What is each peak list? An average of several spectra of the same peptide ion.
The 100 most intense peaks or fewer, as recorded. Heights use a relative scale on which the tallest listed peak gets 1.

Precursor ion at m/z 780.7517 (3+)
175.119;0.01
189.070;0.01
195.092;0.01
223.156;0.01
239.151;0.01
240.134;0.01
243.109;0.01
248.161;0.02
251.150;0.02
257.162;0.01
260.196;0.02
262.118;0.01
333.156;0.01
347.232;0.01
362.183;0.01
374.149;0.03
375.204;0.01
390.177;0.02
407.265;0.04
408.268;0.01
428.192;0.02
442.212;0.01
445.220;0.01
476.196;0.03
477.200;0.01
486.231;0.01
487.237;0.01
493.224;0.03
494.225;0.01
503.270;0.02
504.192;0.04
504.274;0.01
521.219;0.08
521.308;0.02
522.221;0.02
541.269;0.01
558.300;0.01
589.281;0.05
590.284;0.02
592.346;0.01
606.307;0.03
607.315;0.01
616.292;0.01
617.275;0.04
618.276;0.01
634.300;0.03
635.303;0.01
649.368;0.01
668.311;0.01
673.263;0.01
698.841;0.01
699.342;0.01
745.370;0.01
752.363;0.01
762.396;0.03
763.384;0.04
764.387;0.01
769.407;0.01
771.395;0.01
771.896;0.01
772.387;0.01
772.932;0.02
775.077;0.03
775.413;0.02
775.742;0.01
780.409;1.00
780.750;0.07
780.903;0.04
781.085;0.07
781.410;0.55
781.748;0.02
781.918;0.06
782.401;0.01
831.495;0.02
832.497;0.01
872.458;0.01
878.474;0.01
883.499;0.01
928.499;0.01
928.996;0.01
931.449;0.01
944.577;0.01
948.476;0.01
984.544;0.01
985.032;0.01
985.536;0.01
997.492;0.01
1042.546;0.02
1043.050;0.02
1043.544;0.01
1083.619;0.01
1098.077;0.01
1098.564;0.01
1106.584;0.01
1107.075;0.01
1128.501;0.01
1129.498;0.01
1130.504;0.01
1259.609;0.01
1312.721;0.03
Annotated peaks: {"248.161": "y2 +TK", "347.232": "y3 +V", "831.495": "y8", "944.577": "y9 +I", "928.499": "y17++", "985.032": "y18++ +L", "1042.546": "y19++ +D", "1106.584": "y20++ +Q", "257.162": "b2 +KQ", "931.449": "b8", "1259.609": "b11 +ITN", "698.841": "b12++ +H", "1098.077": "y20-NH3++", "239.151": "b2-H2O", "240.134": "b2-NH3", "775.077": "parent-NH3+++", "780.750": "parent+++", "699.342": "b12++ 13C", "775.413": "parent-NH3+++ 13C", "775.742": "parent-NH3+++ 13C2", "781.085": "parent+++ 13C", "832.497": "y8 13C", "928.996": "y17++ 13C", "985.536": "y18++ 13C", "1043.050": "y19++ 13C", "1043.544": "y19++ 13C2", "1098.564": "y20-NH3++ 13C", "1107.075": "y20++ 13C"}
Proposed sequence: KQDLTSEEITNHIEAGKVVTK
Probability correct: 99%
Alternative assignments: nothing close
PTMs: none
Molecular formula: C100H170N28O36
Intensity explained: 15%
Species: Escherichia coli
Order not fixed by the main ion series: T5-E8, I9-N11, E14-V18, T20-K21

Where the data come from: The sample was prepared from Escherichia coli. The spectra were recorded with HCD fragmentation.